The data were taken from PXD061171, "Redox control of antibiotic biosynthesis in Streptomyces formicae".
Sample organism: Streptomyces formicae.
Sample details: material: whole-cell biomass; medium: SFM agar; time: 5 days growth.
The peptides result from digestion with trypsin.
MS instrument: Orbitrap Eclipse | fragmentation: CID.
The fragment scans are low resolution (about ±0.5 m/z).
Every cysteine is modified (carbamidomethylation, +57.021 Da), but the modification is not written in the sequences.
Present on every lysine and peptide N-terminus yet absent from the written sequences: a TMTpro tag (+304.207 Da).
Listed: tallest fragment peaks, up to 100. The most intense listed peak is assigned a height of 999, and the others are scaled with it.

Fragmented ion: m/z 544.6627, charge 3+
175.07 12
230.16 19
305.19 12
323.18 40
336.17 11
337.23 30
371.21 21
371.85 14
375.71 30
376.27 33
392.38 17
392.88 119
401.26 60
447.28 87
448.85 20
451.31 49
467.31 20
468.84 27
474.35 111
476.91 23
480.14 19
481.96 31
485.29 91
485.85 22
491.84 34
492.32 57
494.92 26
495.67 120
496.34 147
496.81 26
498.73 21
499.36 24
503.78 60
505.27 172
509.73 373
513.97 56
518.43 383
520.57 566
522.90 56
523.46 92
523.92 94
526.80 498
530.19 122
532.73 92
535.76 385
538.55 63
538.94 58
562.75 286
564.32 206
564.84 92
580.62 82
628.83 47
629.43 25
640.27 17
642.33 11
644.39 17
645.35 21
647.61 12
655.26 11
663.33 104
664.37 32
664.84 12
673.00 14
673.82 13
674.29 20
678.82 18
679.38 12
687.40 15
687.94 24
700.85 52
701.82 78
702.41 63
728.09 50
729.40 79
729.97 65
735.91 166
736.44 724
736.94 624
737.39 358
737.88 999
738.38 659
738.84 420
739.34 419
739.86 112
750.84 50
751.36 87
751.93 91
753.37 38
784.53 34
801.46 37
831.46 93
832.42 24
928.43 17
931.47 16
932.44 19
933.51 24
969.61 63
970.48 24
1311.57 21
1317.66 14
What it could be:
#1 AESAPAPPKR	0.90
Modified residues: only the fixed ones | Formula: C60[13C]14H124N16[15N]4O20 | Intensity explained: 14% | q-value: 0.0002 | Protein match: ABC-type Fe3+-siderophore transport system, permease component (KY5_1688c, A0A291Q5C6) | Taxon: Streptomyces formicae
Interpreted peaks:
b1: 376.27
y4(2+): 401.26
y6(2+): 485.29
b2: 505.27
y7(2+): 520.57
y8(2+): 564.84
y9(2+): 628.83
b4-H2O: 645.35
b4: 663.33
b4+i: 664.37
b9(2+): 729.40
y4-NH3: 784.53
y4: 801.46
b6: 831.46
b6+i: 832.42
y6: 969.61
y6+i: 970.48